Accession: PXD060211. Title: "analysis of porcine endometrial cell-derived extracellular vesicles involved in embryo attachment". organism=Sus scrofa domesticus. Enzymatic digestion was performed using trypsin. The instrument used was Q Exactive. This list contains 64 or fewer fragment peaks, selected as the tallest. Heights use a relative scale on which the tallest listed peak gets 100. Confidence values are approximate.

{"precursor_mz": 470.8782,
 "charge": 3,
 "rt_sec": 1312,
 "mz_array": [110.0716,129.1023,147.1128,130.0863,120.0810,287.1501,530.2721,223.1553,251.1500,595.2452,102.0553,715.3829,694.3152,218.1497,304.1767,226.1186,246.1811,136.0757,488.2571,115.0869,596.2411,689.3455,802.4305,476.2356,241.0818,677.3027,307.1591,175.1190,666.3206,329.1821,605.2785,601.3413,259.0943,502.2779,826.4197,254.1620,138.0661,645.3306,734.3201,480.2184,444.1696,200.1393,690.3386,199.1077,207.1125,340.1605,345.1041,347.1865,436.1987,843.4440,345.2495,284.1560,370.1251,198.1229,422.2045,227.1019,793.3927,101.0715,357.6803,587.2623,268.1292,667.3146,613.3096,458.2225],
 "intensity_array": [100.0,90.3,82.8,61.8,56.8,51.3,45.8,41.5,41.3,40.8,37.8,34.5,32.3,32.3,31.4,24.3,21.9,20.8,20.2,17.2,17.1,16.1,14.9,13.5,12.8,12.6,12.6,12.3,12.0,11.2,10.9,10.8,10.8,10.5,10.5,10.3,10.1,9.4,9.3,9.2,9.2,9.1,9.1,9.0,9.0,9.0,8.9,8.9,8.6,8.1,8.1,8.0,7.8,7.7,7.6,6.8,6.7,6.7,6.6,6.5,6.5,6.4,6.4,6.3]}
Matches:
- FRPEM(ox)EEEEAK (99%)
Modifications: oxidation on M5; Calculated mass: 1409.6133 Da; Cleavages seen: 7 of 10; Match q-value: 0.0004
Peak labels: 147.1128 y1; 218.1497 y2; 476.2356 y4; 605.2785 y5; 734.3201 y6; 304.1767 b2; 530.2721 b4; 677.3027 b5; 129.1023 y1-H2O; 130.0863 y1-NH3; 200.1393 y2-H2O; 329.1821 y3-H2O; 458.2225 y4-H2O; 587.2623 y5-H2O; 287.1501 b2-NH3; 613.3096 b5-CH4SO; 502.2779 a4; 102.0553 E immonium; 120.0810 F immonium
Likely co-fragmented peptide: HLNDDVVK (2+), giving 246.1811 y2; 251.1500 b2; 345.2495 y3; 480.2184 b4; 595.2452 b5; 689.3455 y6; 694.3152 b6; 802.4305 y7